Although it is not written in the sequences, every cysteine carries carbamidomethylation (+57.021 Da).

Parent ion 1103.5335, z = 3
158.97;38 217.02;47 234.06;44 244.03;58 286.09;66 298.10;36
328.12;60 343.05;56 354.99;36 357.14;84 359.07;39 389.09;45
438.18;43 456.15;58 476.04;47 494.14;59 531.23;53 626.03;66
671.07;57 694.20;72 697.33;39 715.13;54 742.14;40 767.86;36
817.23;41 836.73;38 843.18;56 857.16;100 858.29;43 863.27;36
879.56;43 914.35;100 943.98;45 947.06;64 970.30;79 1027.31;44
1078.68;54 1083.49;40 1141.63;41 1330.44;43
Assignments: 234.06 [y2], 286.09 [b3], 357.14 [b4], 456.15 [b5], 494.14 [y4], 694.20 [y6], 715.13 [b8], 843.18 [b9], 857.16 [y7], 858.29 [y7 iso1], 914.35 [b10], 970.30 [y8], 1027.31 [b11], 1141.63 [y21^2], 1330.44 [y12]
Best match: TAIAVGMAQALGTETPFTSMSGSEIYSLEMSK
Assignment confidence: good
Mods: none; Monoisotopic mass: 3307.5662 Da; Precursor mass error: +3.8 ppm; Bond coverage: 13 of 31; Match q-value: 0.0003; Protein: RuvB-like helicase 2 (rept, Q9V3K3); Taxon: Drosophila melanogaster; Neutral mass: 3307.579 Da

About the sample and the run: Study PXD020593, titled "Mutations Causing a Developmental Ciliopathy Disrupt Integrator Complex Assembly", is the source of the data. The study covers Drosophila melanogaster and Homo sapiens. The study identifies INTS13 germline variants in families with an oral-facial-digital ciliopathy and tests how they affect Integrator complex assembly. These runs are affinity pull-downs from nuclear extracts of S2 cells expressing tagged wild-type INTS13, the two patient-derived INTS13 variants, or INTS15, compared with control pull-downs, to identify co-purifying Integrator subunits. Recorded for this sample: strain: S2. Enzyme used for proteolysis: trypsin. Instrument = Orbitrap Fusion. MS2 resolution: low (0.5 m/z tolerance).